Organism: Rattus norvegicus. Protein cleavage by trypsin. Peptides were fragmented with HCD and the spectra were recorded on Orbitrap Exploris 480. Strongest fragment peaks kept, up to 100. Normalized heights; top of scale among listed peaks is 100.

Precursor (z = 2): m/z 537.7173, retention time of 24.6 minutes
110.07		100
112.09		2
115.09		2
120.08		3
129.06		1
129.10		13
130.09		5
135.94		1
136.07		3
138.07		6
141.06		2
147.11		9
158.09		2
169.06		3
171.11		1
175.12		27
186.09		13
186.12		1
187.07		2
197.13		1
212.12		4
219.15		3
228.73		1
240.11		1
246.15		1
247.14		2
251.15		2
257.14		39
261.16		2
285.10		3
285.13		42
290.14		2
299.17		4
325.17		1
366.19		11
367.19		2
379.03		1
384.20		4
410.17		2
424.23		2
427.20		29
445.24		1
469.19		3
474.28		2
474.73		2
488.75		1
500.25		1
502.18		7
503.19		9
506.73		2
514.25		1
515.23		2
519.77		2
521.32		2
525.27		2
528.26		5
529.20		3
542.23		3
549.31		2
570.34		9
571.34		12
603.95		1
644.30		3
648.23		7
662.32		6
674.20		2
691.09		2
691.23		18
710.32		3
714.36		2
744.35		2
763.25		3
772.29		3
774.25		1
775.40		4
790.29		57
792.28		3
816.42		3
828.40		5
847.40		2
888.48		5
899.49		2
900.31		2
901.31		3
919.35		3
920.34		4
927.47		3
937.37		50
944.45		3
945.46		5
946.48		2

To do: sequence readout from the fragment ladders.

Precursor at m/z 537.7173 and 2+, hence neutral mass 1073.420 Da.

Start at 19.018 (water plus a proton) and follow the y series from the C-terminus:
y1 175.12: +156.10 = R
y2 290.14: +115.02 = D
y3 427.20: +137.06 = H
y4 542.23: +115.03 = D
y5 691.23: +149.00 = C(+45.99)
y6 790.29: +99.06 = V
y7 937.37: +147.08 = F
MH+ exceeds the last y ion by 137.06, corresponding to H

b series, reading in from the N-terminus, initial value a proton (1.007):
b2 285.13: +284.12 = a mass that would fit F + H
b3 384.20: +99.07 = V
b5 648.23: +264.03 = a mass that would fit C(+45.99) + D
b7 900.31: +252.08 = a mass that would fit D + H
Remainder from the last b ion to MH+ minus water: 156.11 = R

HFVC[Methylthio]DHDR, calculated mass 1073.417 Da, is the peptide that was matched.

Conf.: 99%
Fragment assignments:
imm H: 110.07
imm R-17: 112.09
imm F: 120.08
y1-17: 158.09
y1: 175.12
internal-FV-28: 219.15
internal-FV: 247.14
a2: 257.14
b2: 285.13
y2: 290.14
b3-18: 366.19
b3: 384.20
y3: 427.20
y7^2+: 469.19
parent-17^2+: 529.20
y4: 542.23
b5: 648.23
y5-17: 674.20
y5: 691.23
y6-18: 772.29
y6: 790.29
b7: 900.31
y7-18: 919.35
y7-17: 920.34
y7: 937.37